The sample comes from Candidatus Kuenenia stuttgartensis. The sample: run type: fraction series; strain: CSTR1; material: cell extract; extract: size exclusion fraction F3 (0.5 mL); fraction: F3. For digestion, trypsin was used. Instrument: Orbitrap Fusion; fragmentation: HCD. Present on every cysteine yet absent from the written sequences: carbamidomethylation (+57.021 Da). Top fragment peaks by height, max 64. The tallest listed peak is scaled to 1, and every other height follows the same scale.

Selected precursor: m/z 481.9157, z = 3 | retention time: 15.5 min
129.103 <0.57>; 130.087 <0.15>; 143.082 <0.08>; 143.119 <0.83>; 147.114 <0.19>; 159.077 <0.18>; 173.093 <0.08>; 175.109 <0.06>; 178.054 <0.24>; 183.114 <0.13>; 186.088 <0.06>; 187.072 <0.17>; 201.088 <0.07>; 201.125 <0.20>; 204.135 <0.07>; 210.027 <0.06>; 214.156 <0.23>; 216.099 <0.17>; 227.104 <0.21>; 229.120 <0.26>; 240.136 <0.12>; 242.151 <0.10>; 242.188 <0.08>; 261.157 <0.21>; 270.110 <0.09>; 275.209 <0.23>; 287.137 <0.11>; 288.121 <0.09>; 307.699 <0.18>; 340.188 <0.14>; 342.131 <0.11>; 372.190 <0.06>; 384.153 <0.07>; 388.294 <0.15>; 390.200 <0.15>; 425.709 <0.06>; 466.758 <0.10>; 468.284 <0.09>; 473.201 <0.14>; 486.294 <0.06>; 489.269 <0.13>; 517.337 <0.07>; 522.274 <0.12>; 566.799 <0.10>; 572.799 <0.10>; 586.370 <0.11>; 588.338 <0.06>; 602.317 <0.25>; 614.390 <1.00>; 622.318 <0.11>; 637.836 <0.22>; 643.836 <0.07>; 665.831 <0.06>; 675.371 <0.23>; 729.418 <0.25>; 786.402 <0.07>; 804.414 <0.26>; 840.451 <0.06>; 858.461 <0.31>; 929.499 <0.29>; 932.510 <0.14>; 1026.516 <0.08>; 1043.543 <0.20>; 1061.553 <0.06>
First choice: IDATNAEDPEIKK [0.99]
Mods: none
Cleavages seen: 12 of 12
Observed mass: 1442.725 Da
Order not shown by the fragments: none
Annotated peaks: 129.10 is y1-H2O, 130.09 is y1-NH3, 147.11 is y1, 201.13 is a2, 229.12 is b2, 270.11 is DAT-H2O internal, 275.21 is y2, 287.14 is ATN internal, 288.12 is DAT internal, 307.70 is y5++, 340.19 is PEI internal, 342.13 is EDP internal, 388.29 is y3, 468.28 is PEIK internal, 517.34 is y4, 522.27 is y9++, 572.80 is y10++, 614.39 is y5, 665.83 is y12++, 729.42 is y6, 840.45 is y7-H2O, 858.46 is y7, 929.50 is y8, 1026.52 is y9-NH3, 1043.54 is y9